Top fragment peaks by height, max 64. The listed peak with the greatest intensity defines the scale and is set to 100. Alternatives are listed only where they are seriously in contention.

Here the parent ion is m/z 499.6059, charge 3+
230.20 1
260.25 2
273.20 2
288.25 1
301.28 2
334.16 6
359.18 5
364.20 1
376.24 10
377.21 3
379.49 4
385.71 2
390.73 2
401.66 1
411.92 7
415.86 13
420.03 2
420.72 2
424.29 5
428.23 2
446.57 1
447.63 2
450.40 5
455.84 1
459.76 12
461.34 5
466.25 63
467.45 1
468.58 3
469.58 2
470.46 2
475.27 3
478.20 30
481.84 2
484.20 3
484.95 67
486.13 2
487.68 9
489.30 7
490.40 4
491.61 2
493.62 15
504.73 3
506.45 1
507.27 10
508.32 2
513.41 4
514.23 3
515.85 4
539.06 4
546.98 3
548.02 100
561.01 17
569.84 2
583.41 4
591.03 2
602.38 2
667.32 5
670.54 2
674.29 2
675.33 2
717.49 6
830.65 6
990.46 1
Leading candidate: [TMT6plex]-C[Carbamidomethyl]VIDIC[Carbamidomethyl]MK[TMT6plex]
Confidence: 90%
Error: -0.5 ppm
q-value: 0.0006
Residues whose order the peaks leave open: C1-V2, I3-D4
Fragment ions: 334.16 y3++, 376.24 y1, 377.21 y1 isotope, 390.73 y4++, 415.86 b5++, 461.34 a2, 493.62 parent-H2O+++, 504.73 y6++, 507.27 y2, 508.32 y2 isotope, 561.01 b7++, 667.32 y3, 717.49 b4, 990.46 b6

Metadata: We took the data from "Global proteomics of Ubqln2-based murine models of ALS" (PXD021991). Organisms in this study: Homo sapiens and Mus musculus. Sample conditions: material: hippocampus; tmt channels: Ubqln2 knockout and wild type littermates mixed; method: TMT10-plex SPS-MS3, Orbitrap Fusion; fraction: 1. Digestion: trypsin. Fragmentation used: CID. Fragment m/z values are accurate only to about 0.5.